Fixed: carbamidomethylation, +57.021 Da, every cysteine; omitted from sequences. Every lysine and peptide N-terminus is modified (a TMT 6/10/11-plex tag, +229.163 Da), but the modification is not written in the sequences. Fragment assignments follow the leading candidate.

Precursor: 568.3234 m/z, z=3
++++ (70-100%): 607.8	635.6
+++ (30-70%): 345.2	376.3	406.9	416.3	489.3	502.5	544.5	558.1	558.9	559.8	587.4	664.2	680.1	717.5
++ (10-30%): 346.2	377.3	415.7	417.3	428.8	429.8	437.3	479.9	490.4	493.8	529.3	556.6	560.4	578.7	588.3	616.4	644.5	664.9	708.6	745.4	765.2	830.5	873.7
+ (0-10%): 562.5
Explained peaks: 345.2 y3, 416.3 y4, 529.3 y5, 745.4 y7, 437.3 y8++, 493.8 y9++, 717.5 b5, 830.5 b6, 479.9 b7++, 644.5 b10++, 680.1 b11++, 708.6 b12++, 765.2 b13++, 635.6 b10-H2O++, 544.5 y10++ or b8++, 616.4 y6 or b4, 562.5 precursor-H2O+++, 417.3 y4 M+1
Shortlist:
1. IDSATLQQ(+0.98)SIAGIR | probable
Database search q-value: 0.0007
Protein's organism: Paratrimastix pyriformis
Precursor neutral mass: 1701.948 Da

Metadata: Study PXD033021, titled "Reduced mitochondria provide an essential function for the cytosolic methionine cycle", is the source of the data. The biological material was derived from Paratrimastix pyriformis. Recorded for this sample: material: cells; tmt channels: differential centrifugation subcellular fractions (LOPIT). Digest: trypsin. The measurements used Orbitrap Fusion as the mass spectrometer and CID for fragmentation. Fragment tolerance: 0.5 m/z.